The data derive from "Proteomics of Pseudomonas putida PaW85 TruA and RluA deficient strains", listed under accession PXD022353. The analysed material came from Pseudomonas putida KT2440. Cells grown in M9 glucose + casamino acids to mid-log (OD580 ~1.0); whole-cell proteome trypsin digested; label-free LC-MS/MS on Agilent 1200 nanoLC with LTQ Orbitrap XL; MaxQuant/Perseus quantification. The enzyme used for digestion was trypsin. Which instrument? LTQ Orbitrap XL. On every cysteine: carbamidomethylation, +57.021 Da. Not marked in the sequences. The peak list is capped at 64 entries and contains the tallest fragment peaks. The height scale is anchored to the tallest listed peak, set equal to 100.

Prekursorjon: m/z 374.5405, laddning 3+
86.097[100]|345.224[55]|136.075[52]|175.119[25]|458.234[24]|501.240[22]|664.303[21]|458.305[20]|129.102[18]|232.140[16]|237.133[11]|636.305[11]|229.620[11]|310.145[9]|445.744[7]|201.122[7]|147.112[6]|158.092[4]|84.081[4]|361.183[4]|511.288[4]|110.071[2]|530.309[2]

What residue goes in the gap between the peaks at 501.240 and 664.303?
A residue mass of 163.063, that of tyrosine (Y), matches the observed gap of 163.063.

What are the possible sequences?
* SREQYLLGR [near certain]

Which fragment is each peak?
imm(L/I) at 86.097; imm(Y) at 136.075; y1-NH3+ at 158.092; y1+ at 175.119; y2+ at 232.140; y3+ at 345.224; b7++ at 445.744; y4+ at 458.305; b4+ at 501.240; a5+ at 636.305; b5+ at 664.303